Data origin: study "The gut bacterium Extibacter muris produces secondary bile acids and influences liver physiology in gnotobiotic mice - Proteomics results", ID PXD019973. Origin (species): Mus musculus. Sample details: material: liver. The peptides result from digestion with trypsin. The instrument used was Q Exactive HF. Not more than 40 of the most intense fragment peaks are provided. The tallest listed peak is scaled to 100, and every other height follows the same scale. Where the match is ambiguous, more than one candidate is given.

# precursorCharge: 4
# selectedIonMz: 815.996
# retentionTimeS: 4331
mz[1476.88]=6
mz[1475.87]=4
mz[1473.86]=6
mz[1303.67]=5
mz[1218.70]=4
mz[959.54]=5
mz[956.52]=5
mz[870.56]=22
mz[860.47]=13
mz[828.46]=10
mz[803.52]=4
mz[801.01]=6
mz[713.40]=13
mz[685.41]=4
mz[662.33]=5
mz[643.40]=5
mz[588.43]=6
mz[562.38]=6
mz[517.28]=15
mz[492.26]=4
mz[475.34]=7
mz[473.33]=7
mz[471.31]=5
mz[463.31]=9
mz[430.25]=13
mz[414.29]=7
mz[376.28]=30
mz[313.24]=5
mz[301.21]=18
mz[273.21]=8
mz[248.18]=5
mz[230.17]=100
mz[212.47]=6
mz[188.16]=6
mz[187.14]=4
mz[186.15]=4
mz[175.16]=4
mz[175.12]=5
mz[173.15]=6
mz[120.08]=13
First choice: [TMT6plex]-AESPVFVQTDK[TMT6plex]PIYK[TMT6plex]PGQIVK[TMT6plex] - highly likely, 90%
Modified residues: a TMT 6/10/11-plex tag on the N-terminus, a TMT 6/10/11-plex tag on K11, a TMT 6/10/11-plex tag on K15 and a TMT 6/10/11-plex tag on K21; Formula: C141[13C]16H254N30[15N]4O39; Theoretical neutral mass: 3259.9356 Da; Matched intensity: 68%; Bond coverage: 12 of 20; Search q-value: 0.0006
Fragment ions:
* 230.17 = intact tag
* 376.28 = y1
* 870.56 = y6
* 301.21 = b1
* 517.28 = b3
* 120.08 = Imm-F
* 860.47 = b6
* 430.25 = b2
* 713.40 = b5
* 273.21 = a1
* 475.34 = y2
* 588.43 = y3
* 801.01 = y10++
* 1303.67 = b10
* 959.54 = b7
* 685.41 = a5